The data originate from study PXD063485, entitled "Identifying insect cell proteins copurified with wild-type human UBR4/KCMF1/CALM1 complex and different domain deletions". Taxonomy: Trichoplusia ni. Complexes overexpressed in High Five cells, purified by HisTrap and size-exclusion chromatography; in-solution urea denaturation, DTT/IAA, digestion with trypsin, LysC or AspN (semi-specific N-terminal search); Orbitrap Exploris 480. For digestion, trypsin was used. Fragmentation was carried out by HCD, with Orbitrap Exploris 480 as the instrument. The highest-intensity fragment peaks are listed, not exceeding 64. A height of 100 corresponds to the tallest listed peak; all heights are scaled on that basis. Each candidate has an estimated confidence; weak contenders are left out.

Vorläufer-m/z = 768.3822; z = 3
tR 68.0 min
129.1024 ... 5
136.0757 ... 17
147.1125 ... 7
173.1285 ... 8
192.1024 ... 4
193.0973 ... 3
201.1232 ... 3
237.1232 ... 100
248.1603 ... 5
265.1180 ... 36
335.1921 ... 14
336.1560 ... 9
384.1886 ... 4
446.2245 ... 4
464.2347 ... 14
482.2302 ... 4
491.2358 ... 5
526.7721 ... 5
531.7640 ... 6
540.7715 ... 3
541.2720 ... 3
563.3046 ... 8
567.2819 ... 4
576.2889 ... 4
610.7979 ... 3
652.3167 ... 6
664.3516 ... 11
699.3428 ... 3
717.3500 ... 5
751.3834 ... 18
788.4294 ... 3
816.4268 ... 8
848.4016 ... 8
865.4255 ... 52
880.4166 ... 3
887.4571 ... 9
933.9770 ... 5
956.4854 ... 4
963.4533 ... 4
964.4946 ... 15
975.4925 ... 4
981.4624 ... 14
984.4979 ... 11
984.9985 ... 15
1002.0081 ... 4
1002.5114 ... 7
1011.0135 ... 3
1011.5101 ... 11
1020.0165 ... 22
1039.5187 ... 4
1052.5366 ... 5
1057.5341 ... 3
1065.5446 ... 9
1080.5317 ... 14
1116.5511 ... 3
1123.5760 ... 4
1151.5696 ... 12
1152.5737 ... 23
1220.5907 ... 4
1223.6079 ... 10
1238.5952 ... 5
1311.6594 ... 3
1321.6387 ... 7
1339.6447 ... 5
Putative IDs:
  TYATTARDTVASTVNSTVESTK (99%)
Modified residues: none | Chemical formula: C95H159N27O39 | Error: -1.8 ppm | Explained intensity: 88% | Cleavages seen: 17 of 21 | Protein match: Perilipin-4-like isoform X1 (LOC113502218, A0A7E5WFK9) | Location: 160-181 | Organism: Trichoplusia ni | Precursor neutral mass: 2302.125 Da | Order not shown by the fragments: T1-Y2, T5-D8
Peak annotations: 129.1024 -> y1-H2O+, 136.0757 -> imm Y, 147.1125 -> y1+, 173.1285 -> internal-TV-CO, 201.1232 -> internal-TV, 237.1232 -> a2+, 248.1603 -> y2+, 265.1180 -> b2+, 335.1921 -> y3+, 336.1560 -> b3+, 446.2245 -> y4-H2O+, 464.2347 -> y4+, 482.2302 -> b9-H2O++, 491.2358 -> b9++, 531.7640 -> b10-H2O++, 540.7715 -> b10++, 541.2720 -> b10++ 13C, 563.3046 -> y5+, 567.2819 -> b11-H2O++, 576.2889 -> b11++, 610.7979 -> b12-H2O++, 664.3516 -> y6+, 751.3834 -> y7+, 848.4016 -> y8-NH3+, 865.4255 -> y8+, 880.4166 -> b8+, 933.9770 -> y18++, 963.4533 -> b9-H2O+, 964.4946 -> y9+, 975.4925 -> y19-H2O++, 981.4624 -> b9+, 984.4979 -> y19++, 984.9985 -> y19++ 13C, 1011.0135 -> y20-H2O++, 1011.5101 -> y20-NH3++, 1020.0165 -> y20++, 1052.5366 -> a10+, 1065.5446 -> y10+, 1080.5317 -> b10+, 1123.5760 -> a11+, 1151.5696 -> b11+, 1152.5737 -> y11+, 1220.5907 -> b12-H2O+, 1223.6079 -> y12+, 1238.5952 -> b12+, 1311.6594 -> a13+, 1321.6387 -> b13-H2O+, 1339.6447 -> b13+